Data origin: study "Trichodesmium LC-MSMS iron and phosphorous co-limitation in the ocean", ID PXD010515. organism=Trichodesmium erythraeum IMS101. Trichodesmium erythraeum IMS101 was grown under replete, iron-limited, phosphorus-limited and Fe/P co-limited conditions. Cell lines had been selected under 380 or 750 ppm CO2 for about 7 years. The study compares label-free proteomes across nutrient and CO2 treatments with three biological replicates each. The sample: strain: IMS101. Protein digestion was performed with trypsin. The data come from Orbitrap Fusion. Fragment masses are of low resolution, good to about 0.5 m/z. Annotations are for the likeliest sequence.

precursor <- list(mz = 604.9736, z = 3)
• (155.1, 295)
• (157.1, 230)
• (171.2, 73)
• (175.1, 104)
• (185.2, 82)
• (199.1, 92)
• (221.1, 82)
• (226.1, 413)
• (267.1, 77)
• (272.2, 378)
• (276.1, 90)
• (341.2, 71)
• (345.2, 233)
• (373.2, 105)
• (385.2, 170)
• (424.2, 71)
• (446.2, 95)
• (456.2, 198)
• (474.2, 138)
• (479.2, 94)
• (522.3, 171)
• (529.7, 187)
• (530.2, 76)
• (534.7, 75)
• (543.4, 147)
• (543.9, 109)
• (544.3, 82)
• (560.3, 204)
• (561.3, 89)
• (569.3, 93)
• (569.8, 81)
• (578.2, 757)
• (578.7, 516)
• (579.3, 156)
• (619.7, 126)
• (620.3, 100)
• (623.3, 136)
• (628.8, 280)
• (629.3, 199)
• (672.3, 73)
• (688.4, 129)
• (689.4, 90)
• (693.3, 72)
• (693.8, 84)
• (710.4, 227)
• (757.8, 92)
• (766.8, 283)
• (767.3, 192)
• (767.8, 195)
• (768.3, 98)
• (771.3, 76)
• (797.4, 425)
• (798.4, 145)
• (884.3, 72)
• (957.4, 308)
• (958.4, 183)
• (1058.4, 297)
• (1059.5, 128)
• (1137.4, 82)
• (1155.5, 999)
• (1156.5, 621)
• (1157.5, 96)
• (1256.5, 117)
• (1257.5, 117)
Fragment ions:
mz,ion
175.1,y1 +R
272.2,y2 +P
385.2,y3 +L
522.3,y4 +H
623.3,y5 +T
710.4,y6 +S
797.4,y7 +S
957.4,y8 +C[Carbamidomethyl]
479.2,y8 2+
1058.4,y9 +T
529.7,y9 2+
1155.5,y10 +P
578.2,y10 2+
1256.5,y11 +T
628.8,y11 2+
766.8,y14 2+ +GAF
185.2,b2 +AL
771.3,b15 2+
569.3,y10-H2O 2+
619.7,y11-H2O 2+
157.1,a2 or y1-H2O
798.4,y7 iso1
958.4,y8 iso1
1059.5,y9 iso1
1156.5,y10 iso1
1257.5,y11 iso1
Rank 1: ALPGAFTPTC[Carbamidomethyl]SSTHLPR (prob. 99%)
Formula: C79H125N23O24S; Calculated monoisotopic mass: 1811.8989 Da; Mass error: +0.1 ppm; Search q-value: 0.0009; Protein's organism: Trichodesmium erythraeum; Cleavage: one end was not made by the enzyme; Residues whose order the peaks leave open: A1-L2, G4-F6